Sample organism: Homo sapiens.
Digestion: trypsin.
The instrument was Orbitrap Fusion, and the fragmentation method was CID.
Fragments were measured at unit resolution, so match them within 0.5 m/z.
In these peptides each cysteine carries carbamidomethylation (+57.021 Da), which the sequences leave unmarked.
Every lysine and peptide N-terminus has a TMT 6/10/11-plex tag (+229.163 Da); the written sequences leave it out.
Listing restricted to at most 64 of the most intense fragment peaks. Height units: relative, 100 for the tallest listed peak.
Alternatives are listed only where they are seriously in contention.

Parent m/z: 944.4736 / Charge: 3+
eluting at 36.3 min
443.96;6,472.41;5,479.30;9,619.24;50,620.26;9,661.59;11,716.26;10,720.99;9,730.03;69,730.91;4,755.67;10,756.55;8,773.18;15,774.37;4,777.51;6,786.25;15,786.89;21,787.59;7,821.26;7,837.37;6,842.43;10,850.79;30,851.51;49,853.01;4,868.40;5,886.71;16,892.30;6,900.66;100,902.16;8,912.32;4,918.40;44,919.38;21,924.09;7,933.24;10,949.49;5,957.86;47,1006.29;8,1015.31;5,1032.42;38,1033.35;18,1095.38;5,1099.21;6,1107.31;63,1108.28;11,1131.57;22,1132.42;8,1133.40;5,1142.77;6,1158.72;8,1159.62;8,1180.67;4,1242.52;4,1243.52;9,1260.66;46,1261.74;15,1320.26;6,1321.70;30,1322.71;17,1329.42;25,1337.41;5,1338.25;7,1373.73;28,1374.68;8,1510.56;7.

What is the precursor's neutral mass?
It is 2830.399 Da, since (m/z − 1.00728) × 3 gives that value.

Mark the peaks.
619.24 y6 | 821.26 y8 +SD | 918.40 y9 +P | 1032.42 y10 +N | 1131.57 y11 +V | 1260.66 y12 +E | 1373.73 y13 +L | 1510.56 y14 +H | 837.37 y15++ +Y | 1180.67 y22++ | 787.59 y22+++ | 472.41 b2 +IE | 886.71 b6 | 479.30 b7++ +A | 1158.72 b9 +SN | 1321.70 b10 +Y | 661.59 b10++ | 730.03 b11++ +H | 786.89 b12++ +L | 850.79 b13++ +E | 900.66 b14++ +V | 957.86 b15++ +N | 1006.29 b16++ +P | 1107.31 b18++ +SD | 1142.77 b19++ +A | 1329.42 b23++ | 716.26 y7-H2O | 1242.52 y12-H2O | 1243.52 y12-NH3 | 777.51 b12-H2O++ | 1320.26 b23-H2O++ | 720.99 y20+++ or b11-H2O++ | 755.67 y14++ or b5-H2O | 620.26 y6 iso1 | 919.38 y9 iso1 | 1033.35 y10 iso1 | 1132.42 y11 iso1 | 1261.74 y12 iso1 | 1322.71 b10 iso1 | 1374.68 y13 iso1

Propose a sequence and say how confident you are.
IEISTIASNYHLEVNPSDAGNSDR (99%)

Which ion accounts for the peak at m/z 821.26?
The peak at m/z 821.26 belongs to y8, i.e. the last 8 residues (SDAGNSDR), charge 1+.

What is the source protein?
Replication factor C subunit 3 (RFC3, P40938), residues 82 to 105.

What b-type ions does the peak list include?
b2, b6, b7, b9, b10, b11, b12, b13, b14, b15, b16, b18, b19 and b23.